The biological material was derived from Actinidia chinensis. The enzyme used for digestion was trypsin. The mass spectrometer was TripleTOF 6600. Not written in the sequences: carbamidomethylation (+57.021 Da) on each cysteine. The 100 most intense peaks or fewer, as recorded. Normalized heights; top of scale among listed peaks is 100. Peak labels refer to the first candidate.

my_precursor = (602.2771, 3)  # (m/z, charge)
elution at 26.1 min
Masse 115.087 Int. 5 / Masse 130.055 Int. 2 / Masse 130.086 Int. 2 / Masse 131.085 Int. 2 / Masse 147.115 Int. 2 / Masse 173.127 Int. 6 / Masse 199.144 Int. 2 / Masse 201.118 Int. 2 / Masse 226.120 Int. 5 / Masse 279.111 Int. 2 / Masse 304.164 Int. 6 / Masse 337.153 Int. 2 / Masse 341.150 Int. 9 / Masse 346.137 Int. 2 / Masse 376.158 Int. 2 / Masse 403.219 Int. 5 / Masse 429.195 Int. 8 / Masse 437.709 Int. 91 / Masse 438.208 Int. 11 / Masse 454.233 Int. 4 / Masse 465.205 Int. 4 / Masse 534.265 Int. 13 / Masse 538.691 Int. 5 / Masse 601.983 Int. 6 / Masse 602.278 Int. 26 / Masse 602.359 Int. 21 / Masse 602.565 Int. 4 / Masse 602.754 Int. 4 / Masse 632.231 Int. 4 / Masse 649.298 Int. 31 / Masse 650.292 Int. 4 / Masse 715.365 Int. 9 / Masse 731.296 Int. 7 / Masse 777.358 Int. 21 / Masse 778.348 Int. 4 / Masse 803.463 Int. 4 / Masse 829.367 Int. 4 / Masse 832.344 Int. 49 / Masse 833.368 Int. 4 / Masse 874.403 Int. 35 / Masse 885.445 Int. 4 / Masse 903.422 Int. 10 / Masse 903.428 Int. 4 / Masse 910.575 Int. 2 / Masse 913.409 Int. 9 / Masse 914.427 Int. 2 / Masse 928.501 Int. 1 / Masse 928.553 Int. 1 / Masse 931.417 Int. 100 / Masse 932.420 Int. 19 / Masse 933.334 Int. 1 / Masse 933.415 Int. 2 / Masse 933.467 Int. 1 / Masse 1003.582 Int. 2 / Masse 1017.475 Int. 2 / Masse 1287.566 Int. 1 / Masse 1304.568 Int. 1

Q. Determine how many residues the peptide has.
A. It has 15 residues.

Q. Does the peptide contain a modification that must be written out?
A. No, nothing to report.

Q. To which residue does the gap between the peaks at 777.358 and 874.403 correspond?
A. The gap comes to 97.045. The residue that fits is proline (P), residue mass 97.053.

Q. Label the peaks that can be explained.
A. 304.16 y_2 +ER, 534.27 y_4 +MV, 649.30 y_5 +D, 777.36 y_6 +Q, 874.40 y_7 +P, 437.71 y_7 2+, 1304.57 y_11, 832.34 b_7, 931.42 b_8 +V, 429.20 y_7-NH3 2+, 1287.57 y_11-NH3, 913.41 b_8-H2O, 173.13 a_2, 903.42 a_8, 602.28 precursor 3+, 226.12 internal PQ, 438.21 y_7 2+ iso1, 932.42 b_8 iso1, 933.42 b_8 iso2

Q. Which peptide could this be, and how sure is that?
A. SLYHTDDVPQDMVER (0.99)

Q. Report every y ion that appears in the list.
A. y2, y4, y5, y6, y7 and y11.